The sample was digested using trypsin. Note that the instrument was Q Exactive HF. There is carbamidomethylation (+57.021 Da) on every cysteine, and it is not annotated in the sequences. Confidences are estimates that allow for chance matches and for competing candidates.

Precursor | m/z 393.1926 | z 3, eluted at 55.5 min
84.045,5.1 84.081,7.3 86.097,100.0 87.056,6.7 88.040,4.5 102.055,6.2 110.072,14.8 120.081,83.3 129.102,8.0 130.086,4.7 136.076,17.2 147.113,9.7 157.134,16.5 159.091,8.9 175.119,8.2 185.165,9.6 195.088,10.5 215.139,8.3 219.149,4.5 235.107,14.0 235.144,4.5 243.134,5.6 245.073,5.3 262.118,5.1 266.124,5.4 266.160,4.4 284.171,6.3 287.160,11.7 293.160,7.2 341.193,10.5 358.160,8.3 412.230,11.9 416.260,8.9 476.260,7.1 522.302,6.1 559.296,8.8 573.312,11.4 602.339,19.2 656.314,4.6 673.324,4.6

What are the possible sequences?
IEDFNFAGHK (prob. 0.99)

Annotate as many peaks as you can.
ion	m/z
immonium L/I	86.10
immonium F	120.08
immonium H	110.07
y4	412.23
y3	341.19
int GH	195.09
y1	147.11
y5	559.30
a2	215.14
b3	358.16
y1-H2O	129.10
immonium K-NH3	84.08
immonium N	87.06
y2	284.17
immonium E	102.06
b2	243.13
int AGH	266.12
int FN	262.12
immonium E-H2O	84.05
y1-NH3	130.09
y6-NH3	656.31
immonium D	88.04
y2-H2O	266.16

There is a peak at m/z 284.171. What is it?
mz=284.171; ion=y2; description=the last 2 residues (HK), charge 1+